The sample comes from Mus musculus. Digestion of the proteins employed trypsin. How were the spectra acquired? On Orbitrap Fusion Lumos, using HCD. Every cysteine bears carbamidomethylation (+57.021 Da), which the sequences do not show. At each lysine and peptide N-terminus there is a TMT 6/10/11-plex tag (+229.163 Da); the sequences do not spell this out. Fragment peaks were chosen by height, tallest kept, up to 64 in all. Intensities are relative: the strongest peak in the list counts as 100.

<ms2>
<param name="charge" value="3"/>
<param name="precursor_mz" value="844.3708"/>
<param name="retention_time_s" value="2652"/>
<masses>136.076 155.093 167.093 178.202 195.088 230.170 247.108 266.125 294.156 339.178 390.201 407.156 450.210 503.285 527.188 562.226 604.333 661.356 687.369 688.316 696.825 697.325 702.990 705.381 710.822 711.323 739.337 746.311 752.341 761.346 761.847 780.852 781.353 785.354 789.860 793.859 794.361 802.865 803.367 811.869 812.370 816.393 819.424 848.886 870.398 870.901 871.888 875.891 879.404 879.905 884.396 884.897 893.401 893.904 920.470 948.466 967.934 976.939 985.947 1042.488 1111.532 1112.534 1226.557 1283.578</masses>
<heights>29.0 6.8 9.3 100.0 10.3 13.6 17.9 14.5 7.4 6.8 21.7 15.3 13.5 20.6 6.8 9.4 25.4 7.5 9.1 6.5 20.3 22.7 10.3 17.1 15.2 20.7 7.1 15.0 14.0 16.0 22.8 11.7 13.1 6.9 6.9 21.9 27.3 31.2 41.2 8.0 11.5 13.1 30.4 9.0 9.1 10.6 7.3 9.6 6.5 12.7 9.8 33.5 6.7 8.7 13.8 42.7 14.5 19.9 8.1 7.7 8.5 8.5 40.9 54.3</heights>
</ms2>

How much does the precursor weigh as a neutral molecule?
The value is 2530.091 Da, the product of (m/z − 1.00728) and 3.

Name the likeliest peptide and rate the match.
- CLTTNEYDGHTTYPSHQYD	99%

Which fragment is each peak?
* 136.076 = imm. Y
* 167.093 = internal GH-CO
* 195.088 = internal GH
* 230.170 = whole tag
* 266.125 = internal HQ
* 390.201 = b1
* 407.156 = y3-H2O
* 450.210 = internal PSHQ
* 503.285 = b2
* 562.226 = y4
* 604.333 = b3
* 687.369 = b4-H2O
* 705.381 = b4
* 710.822 = b10^2
* 711.323 = b10^2+i
* 746.311 = y6
* 752.341 = b11-H2O^2
* 761.346 = b11^2
* 761.847 = b11^2+i
* 802.865 = b12-H2O^2
* 803.367 = b12-H2O^2+i
* 811.869 = b12^2
* 812.370 = b12^2+i
* 819.424 = b5
* 884.396 = b13-H2O^2
* 893.401 = b13^2
* 893.904 = b13^2+i
* 920.470 = a6
* 948.466 = b6
* 976.939 = b15-NH3^2
* 1111.532 = b7
* 1112.534 = b7+i
* 1226.557 = b8
* 1283.578 = b9